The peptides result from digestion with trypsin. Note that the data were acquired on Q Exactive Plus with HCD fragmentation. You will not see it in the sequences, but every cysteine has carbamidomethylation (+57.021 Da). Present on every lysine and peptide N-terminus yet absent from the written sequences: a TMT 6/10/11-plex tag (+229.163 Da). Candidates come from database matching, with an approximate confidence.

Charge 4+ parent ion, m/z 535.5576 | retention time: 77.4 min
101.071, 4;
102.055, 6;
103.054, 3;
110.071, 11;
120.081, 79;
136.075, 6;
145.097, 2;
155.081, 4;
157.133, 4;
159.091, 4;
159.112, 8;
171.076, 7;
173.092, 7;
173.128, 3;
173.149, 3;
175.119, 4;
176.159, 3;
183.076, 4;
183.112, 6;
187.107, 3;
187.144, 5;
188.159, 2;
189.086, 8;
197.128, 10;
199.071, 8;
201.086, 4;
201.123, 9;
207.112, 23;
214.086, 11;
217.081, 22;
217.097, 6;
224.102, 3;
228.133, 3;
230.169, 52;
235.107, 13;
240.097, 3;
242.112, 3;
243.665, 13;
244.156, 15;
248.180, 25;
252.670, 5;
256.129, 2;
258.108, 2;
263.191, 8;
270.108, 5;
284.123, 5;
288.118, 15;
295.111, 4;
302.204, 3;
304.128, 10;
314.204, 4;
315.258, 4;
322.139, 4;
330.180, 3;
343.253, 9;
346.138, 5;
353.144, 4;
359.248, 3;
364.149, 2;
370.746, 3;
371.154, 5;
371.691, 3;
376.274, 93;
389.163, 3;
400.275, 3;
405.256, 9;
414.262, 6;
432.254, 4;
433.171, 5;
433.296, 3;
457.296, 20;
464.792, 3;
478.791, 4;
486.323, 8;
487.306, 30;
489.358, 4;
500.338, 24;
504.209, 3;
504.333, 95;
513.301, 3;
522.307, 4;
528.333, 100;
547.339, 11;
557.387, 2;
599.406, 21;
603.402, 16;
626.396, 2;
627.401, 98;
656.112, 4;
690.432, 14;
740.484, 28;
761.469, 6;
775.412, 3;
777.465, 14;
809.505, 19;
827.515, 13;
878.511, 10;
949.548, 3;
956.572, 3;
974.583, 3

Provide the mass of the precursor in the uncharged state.
2138.201 Da; that is (m/z − 1.00728) times 4.

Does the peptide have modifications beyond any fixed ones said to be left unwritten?
No, there is none to report.

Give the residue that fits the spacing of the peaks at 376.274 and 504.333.
That is a gap of 128.059, so it matches glutamine (Q) (residue mass 128.059).

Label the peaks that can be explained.
mz,ion
101.071,immonium Q
102.055,immonium E
120.081,immonium F
145.097,int. AT-CO
155.081,int. AT-H2O
159.112,int. SV-CO
171.076,int. TS-H2O
173.092,int. AT
173.128,int. LS-CO
183.076,int. EA-H2O
183.112,int. LS-H2O
187.107,int. SV
189.086,int. TS
199.071,int. SE-H2O
201.086,int. EA
201.123,int. LS
207.112,int. SF-CO
217.081,int. SE
217.097,int. SF-H2O
228.133,int. VQ
230.169,intact tag
235.107,int. SF
244.156,y2-NH3²⁺
252.670,y2²⁺
270.108,int. SEA-H2O
288.118,int. SEA
302.204,y3²⁺
304.128,int. SFS-H2O
315.258,a1
322.139,int. SFS
343.253,b1
346.138,int. FSE-H2O
359.248,y1-NH3
364.149,int. FSE
376.274,y1
389.163,int. SEAT
400.275,b2
457.296,b3
486.323,y2-H2O
487.306,y2-NH3
500.338,a4
504.333,y2
528.333,b4
599.406,a5
603.402,y3
627.401,b5
690.432,y4
740.484,b6
777.465,y5
809.505,b7-H2O
827.515,b7
878.511,y6
949.548,y7
956.572,b8-H2O
974.583,b8

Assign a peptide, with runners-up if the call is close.
LGGAVLSFSEATSSVQK
Estimated probability: 0.99

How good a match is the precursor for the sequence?
Calc. m/z 535.5570, error +1.1 ppm.

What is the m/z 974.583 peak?
m/z: 974.583 | Ion: b8 | Description: the first 8 residues (LGGAVLSF), charge 1+

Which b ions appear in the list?
b1, b2, b3, b4, b5, b6, b7 and b8.